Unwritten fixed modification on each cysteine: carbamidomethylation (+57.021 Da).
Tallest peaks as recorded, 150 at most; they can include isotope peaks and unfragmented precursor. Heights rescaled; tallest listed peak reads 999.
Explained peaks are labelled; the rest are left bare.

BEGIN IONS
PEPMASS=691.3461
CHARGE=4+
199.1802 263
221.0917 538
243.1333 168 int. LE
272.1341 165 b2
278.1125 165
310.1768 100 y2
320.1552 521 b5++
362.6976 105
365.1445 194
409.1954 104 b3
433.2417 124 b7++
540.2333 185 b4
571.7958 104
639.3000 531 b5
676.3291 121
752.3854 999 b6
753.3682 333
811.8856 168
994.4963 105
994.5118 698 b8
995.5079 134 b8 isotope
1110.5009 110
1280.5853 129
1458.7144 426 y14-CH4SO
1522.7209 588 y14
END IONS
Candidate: RDHMVLLEFVTAAGITHGM(ox)DELYK, probability 90%
PTMs: oxidation on M19; Theoretical neutral mass: 2761.3568 Da; Mass error: -0.5 ppm; Bond coverage: 9 of 23; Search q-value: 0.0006; Protein: Green fluorescent protein (GFP, P42212); Residues: 215-238; Organism: Aequorea victoria; Precursor neutral mass: 2761.355 Da; Residues whose order the peaks leave open: R1-D2, F9-V10, T11-L22, Y23-K24

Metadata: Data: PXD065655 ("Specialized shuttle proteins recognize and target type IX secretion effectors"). Organism of origin: Flavobacterium johnsoniae. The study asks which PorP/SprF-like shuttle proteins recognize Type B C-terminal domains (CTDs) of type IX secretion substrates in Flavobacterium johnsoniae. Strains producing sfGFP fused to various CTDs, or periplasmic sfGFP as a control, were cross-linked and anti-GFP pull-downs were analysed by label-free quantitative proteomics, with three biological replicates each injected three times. Digest: trypsin. Source instrument: Q Exactive Plus. These are deconvoluted peaks, so an ion of higher charge, the precursor included, can appear at its 1+ m/z.